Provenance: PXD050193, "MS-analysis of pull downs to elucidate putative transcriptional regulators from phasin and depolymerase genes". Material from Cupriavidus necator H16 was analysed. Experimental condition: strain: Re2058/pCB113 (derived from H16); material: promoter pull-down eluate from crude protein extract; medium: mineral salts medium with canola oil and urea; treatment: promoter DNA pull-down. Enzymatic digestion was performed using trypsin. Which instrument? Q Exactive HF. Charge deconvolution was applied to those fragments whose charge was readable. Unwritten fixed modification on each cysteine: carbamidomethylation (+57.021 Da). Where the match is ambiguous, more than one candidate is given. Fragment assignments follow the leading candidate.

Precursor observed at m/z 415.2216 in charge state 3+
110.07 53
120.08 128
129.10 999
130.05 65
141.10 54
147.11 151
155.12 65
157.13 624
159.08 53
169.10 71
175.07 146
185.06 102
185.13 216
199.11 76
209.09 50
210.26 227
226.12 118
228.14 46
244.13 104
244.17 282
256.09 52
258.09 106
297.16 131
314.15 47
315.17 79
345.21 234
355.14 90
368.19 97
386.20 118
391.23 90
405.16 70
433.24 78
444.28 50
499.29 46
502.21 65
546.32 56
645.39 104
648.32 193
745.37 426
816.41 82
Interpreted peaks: imm. F 120.08 | y1-H2O 129.10 | y1 147.11 | a2 157.13 | b2 185.13 | y2 244.17 | internal-ADK 315.17 | internal-PPC 355.14 | internal-ADKA 386.20 | y3 391.23 | internal-PCF 405.16 | b5 499.29 | y5 648.32 | y6 745.37 | y7 816.41
Top hit: LADKAPPCFPK - 0.99
Modified residues: only the fixed ones
Calculated monoisotopic mass: 1242.6431 Da
Error: -0.1 ppm
Cleavages seen: 7 of 10
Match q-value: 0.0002
Precursor neutral mass: 1242.643 Da
Order not fixed by the main ion series: L1-A2, D3-K4, P7-C8